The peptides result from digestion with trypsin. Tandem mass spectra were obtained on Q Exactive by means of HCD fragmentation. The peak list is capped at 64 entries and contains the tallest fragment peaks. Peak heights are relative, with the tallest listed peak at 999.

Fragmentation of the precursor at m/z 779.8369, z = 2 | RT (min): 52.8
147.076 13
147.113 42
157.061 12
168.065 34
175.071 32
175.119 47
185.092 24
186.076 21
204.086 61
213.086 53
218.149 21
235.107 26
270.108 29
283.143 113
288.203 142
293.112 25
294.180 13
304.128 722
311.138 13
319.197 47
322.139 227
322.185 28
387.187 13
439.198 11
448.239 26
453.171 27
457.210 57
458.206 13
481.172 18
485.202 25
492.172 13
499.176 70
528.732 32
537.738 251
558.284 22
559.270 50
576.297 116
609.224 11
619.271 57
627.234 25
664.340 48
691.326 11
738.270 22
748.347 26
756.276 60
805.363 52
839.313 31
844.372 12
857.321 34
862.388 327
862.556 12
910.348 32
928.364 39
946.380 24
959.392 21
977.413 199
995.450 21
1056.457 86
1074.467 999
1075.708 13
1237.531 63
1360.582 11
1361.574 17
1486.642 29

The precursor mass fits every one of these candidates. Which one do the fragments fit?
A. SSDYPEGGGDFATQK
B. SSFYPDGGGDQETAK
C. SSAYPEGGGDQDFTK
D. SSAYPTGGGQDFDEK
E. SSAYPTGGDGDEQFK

It's B: SSFYPDGGGDQETAK. For the b and y ions, the match counts are 2 for A, 17 for B, 2 for C, 2 for D and 3 for E.

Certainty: 99%
Assignments: 147.076 a2+ | 147.113 y1+ | 157.061 b2-H2O+ | 175.071 b2+ | 185.092 internal PD-CO | 213.086 internal PD | 218.149 y2+ | 235.107 internal SF | 270.108 internal PDG | 283.143 internal FY-CO | 304.128 b3-H2O+ | 311.138 internal FY | 319.197 y3+ | 322.139 b3+ | 448.239 y4+ | 457.210 a4+ | 485.202 b4+ | 499.176 internal PDGGGD | 528.732 y11-H2O++ | 537.738 y11++ | 558.284 y5-H2O+ | 559.270 y5-NH3+ | 576.297 y5+ | 619.271 y12++ | 691.326 y6+ | 748.347 y7+ | 805.363 y8+ | 844.372 y9-H2O+ | 862.388 y9+ | 977.413 y10+ | 1056.457 y11-H2O+ | 1074.467 y11+ | 1237.531 y12+